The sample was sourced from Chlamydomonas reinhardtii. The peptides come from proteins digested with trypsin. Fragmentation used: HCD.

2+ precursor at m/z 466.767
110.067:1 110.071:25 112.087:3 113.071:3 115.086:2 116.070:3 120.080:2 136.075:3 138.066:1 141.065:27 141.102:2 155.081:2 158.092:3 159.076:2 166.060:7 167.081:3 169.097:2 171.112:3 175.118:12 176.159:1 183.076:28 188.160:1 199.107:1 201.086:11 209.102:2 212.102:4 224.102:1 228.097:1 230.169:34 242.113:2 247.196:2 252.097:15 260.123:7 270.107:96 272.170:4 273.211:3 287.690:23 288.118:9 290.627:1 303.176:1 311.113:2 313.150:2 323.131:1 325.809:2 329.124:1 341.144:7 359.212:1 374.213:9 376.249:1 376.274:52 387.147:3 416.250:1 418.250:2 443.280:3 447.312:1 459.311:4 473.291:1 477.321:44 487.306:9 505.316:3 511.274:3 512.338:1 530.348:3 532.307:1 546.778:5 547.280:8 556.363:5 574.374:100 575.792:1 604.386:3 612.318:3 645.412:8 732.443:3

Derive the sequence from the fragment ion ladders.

The neutral mass calculated from the precursor m/z 466.767 and charge 2+ is 931.519 Da.

y series, read from the C-terminus, beginning at water plus a proton (19.018):
y1 376.274: +357.256 = K(+229.16)
y2 477.321: +101.047 = T
y3 574.374: +97.053 = P
y4 645.412: +71.038 = A
y5 732.443: +87.031 = S
Gap from the last y ion to MH+: 200.08 = possibly A + E

b-ion series, N-terminus onward, starting at 1.007 (a proton):
b2 201.086: +200.079 = possibly A + E
b3 288.118: +87.032 = S

Putting the steps together: <gap 200.079>SAPTK(+229.16). This is not a full sequence.

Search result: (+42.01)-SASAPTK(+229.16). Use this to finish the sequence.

(+42.01)-SA accounts for the 200.079 gap (calc. 200.080).
Calculated mass 931.518 Da; observed 931.519 Da.

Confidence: 0.99
Fragment assignments: 141.065 is int(AS-H2O) | 141.102 is int(AP-CO) | 159.076 is int(AS) | 169.097 is int(AP) | 171.112 is int(PT-CO) | 183.076 is b2-H2O | 199.107 is int(PT) | 201.086 is b2 | 230.169 is whole tag | 260.123 is a3 | 270.107 is b3-H2O | 288.118 is b3 | 341.144 is b4-H2O | 376.274 is y1 | 459.311 is y2-H2O | 477.321 is y2 | 556.363 is y3-H2O | 574.374 is y3 | 645.412 is y4 | 732.443 is y5